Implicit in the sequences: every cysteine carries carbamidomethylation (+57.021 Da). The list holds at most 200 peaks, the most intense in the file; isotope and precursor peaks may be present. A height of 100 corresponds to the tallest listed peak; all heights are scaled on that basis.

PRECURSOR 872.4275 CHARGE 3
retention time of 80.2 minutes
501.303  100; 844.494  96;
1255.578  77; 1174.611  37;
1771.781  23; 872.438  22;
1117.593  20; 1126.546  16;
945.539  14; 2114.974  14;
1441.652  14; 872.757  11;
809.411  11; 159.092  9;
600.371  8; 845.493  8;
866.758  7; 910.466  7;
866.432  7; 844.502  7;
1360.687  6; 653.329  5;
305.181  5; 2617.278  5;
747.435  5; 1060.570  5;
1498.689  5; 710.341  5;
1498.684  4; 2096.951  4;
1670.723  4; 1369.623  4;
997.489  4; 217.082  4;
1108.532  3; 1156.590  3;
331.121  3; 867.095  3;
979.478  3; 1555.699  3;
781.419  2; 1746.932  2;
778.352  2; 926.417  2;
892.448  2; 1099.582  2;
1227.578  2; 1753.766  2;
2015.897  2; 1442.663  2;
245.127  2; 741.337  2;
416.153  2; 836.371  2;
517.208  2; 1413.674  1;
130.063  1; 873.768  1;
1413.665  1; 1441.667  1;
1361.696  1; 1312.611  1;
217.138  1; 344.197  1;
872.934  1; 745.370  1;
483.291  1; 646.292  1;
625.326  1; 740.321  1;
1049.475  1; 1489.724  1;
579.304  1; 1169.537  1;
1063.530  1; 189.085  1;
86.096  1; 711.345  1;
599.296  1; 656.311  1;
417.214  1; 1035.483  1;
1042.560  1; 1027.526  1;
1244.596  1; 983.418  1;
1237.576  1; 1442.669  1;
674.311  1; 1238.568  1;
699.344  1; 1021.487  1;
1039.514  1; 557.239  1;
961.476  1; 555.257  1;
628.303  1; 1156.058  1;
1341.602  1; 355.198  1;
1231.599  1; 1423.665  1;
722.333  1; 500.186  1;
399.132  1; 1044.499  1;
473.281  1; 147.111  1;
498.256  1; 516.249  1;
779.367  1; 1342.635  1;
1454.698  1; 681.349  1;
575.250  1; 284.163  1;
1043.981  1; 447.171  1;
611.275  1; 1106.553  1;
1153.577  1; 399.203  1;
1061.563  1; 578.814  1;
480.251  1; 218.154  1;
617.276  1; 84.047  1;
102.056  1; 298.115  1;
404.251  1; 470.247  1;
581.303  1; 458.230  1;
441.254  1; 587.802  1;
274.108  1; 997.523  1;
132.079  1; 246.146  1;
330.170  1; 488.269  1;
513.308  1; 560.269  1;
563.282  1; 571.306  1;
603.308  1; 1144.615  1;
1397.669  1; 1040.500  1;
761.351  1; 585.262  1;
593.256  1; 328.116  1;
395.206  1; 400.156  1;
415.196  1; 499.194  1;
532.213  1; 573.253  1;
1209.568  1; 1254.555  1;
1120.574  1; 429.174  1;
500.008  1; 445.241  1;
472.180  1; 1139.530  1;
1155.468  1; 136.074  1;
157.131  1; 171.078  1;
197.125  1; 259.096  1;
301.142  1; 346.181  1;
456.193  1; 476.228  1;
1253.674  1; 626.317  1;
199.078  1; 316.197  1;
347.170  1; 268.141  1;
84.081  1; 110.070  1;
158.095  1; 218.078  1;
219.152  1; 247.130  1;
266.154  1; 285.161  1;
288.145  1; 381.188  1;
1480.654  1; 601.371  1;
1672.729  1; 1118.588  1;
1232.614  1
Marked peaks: 147.111 (y1) | 305.181 (y3) | 404.251 (y4) | 501.303 (y5) | 600.371 (y6) | 747.435 (y7) | 844.494 (y8) | 945.539 (y9) | 473.281 (y9^2) | 1060.570 (y10) | 1117.593 (y11) | 1174.611 (y12) | 587.802 (y12^2) | 1360.687 (y13) | 1489.724 (y14) | 745.370 (y14^2) | 217.082 (b2) | 330.170 (b3) | 653.329 (b6) | 710.341 (b7) | 809.411 (b8) | 910.466 (b9) | 997.489 (b10) | 1126.546 (b11) | 1255.578 (b12) | 628.303 (b12^2) | 1441.652 (b13) | 1498.684 (b14) | 1555.699 (b15) | 778.352 (b15^2) | 1670.723 (b16) | 1771.781 (b17) | 2015.897 (b19) | 2114.974 (b20) | 1156.058 (b22^2) | 483.291 (y5-H2O) | 1042.560 (y10-H2O) | 1099.582 (y11-H2O) | 1156.590 (y12-H2O) | 579.304 (y12-NH3^2) | 498.256 (b5-H2O) | 892.448 (b9-H2O) | 979.478 (b10-H2O) | 1108.532 (b11-H2O) | 1237.576 (b12-H2O) | 1423.665 (b13-H2O) | 1480.654 (b14-H2O) | 1753.766 (b17-H2O) | 2096.951 (b20-H2O) | 189.085 (a2) | 625.326 (a6) | 781.419 (a8) | 1227.578 (a12) | 1413.665 (a13) | 866.432 (precursor-H2O^3) | 245.127 (int PF) | 284.163 (int PVS) | 344.197 (int PFV) | 355.198 (int PVSA) | 381.188 (int SVHG) | 395.206 (int HGVT) | 445.241 (int TPFV) | 447.171 (int TSEE) | 84.081 (imm K-NH3) | 86.096 (imm L/I) | 102.056 (imm E) | 110.070 (imm H) | 159.092 (imm W) | 601.371 (y6 13C) | 711.345 (b7 13C) | 845.493 (y8 13C) | 1118.588 (y11 13C) | 1238.568 (b12-H2O 13C) | 1361.696 (y13 13C) | 1442.663 (b13 13C)
Peptide call: SELSVHGVTSEEWGGDTPFVPVSAK
Est. probability: 0.99
Molecular formula: C116H175N29O40
Calculated monoisotopic mass: 2614.2551 Da
Matched intensity: 80%
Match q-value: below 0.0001
Protein's organism: Pseudomonas fluorescens
Residues whose order the peaks leave open: S1-E2, S4-H6, S23-A24

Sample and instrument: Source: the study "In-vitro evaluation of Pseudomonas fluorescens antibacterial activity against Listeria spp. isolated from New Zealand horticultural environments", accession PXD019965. This sample is of Pseudomonas fluorescens origin. Sample conditions: material: cells; medium: BHI broth; time: 24 h growth; extract: whole-cell lysate, tryptic digest. The digestion used trypsin. Mass spectrometer: TripleTOF 6600.